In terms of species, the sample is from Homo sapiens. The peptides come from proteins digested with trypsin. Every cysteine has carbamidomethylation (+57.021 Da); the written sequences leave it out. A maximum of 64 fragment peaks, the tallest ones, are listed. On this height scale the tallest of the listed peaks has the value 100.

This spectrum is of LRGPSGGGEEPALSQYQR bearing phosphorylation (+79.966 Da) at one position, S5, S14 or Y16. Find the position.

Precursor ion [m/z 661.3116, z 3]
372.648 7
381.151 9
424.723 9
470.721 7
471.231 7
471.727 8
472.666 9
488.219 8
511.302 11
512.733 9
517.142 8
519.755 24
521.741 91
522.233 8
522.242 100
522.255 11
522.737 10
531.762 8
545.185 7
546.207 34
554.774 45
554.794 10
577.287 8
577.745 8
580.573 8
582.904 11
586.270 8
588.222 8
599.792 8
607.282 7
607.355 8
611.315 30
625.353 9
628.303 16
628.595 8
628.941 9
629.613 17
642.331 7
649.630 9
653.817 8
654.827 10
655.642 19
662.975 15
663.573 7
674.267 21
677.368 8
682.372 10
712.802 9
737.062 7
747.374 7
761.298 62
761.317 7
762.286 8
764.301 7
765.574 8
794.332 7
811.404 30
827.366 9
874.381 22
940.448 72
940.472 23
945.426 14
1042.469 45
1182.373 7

When tested against y3 at 546.207, b14²⁺ at 654.827 and y4 at 674.267, the placement at Y16 holds and the placement at S14 does not. Placement on Y16 fits y8²⁺ at 521.741, y5 at 761.298 and b10 at 940.448; placement on S5 does not. Answer: Y16 (LRGPSGGGEEPALSQY(ph)QR).

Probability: 99%
Ions assigned:
* 546.207 = y3 +Y(ph)QR
* 674.267 = y4 +Q
* 761.298 = y5 +S
* 381.151 = y5²⁺
* 874.381 = y6 +L
* 945.426 = y7 +A
* 1042.469 = y8 +P
* 521.741 = y8²⁺
* 586.270 = y9²⁺ +E
* 511.302 = b5
* 625.353 = b7 +GG
* 682.372 = b8 +G
* 811.404 = b9 +E
* 940.448 = b10 +E
* 470.721 = b10²⁺
* 554.774 = b12²⁺ +PA
* 611.315 = b13²⁺ +L
* 654.827 = b14²⁺ +S
* 512.733 = y8-H2O²⁺
* 577.745 = y9-NH3²⁺
* 655.642 = prec-NH3³⁺
* 522.242 = y8²⁺ 13C